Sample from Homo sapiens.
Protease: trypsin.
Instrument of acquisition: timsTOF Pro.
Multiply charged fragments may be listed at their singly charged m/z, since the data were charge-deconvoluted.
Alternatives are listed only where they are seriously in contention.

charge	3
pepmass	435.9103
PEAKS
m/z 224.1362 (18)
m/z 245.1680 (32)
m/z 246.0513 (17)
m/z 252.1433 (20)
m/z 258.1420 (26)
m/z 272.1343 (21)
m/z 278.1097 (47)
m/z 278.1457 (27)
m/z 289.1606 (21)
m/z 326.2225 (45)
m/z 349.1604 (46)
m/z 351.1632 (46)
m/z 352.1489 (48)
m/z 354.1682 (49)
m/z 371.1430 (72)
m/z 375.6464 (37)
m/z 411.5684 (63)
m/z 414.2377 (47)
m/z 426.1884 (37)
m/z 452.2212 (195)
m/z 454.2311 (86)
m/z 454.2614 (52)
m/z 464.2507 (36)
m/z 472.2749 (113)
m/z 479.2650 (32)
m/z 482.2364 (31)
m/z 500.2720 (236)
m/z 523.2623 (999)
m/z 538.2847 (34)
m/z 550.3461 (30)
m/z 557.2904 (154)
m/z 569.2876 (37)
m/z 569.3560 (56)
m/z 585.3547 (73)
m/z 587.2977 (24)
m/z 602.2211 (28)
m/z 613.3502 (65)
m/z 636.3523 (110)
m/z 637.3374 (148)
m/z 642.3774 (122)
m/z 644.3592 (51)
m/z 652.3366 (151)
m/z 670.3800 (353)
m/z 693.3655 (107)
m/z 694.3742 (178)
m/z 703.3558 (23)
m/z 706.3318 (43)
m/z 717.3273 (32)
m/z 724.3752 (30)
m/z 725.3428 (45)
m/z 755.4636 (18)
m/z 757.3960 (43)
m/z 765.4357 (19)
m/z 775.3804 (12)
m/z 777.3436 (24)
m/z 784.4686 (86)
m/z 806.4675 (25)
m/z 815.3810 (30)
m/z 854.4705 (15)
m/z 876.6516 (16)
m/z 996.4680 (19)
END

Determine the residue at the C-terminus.
Arginine [R].

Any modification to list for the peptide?
Nope.

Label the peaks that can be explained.
258.14 b2 | 272.13 y2-17 | 289.16 y2 | 452.22 y3 | 472.27 a4 | 500.27 b4 | 523.26 y4 | 557.29 b10-18^2 | 613.35 b5 | 636.35 y5 | 642.38 a6 | 670.38 b6 | 693.37 y6 | 765.44 b7-18 | 806.47 y7

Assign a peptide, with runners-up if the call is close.
KEELIGIAYNR
Reliability: secure

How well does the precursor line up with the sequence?
Referenced to the computed m/z of 435.9102, the error is +0.2 ppm.

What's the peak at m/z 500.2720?
Peak m/z 500.2720 -> b4: the first 4 residues (KEEL), charge 1+.

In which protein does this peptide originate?
Fermitin family homolog 2 (FERMT2, Q96AC1), residues 582 to 592.

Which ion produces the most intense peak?
Assignment for m/z 523.2623: y4, i.e. the last 4 residues (AYNR), charge 1+.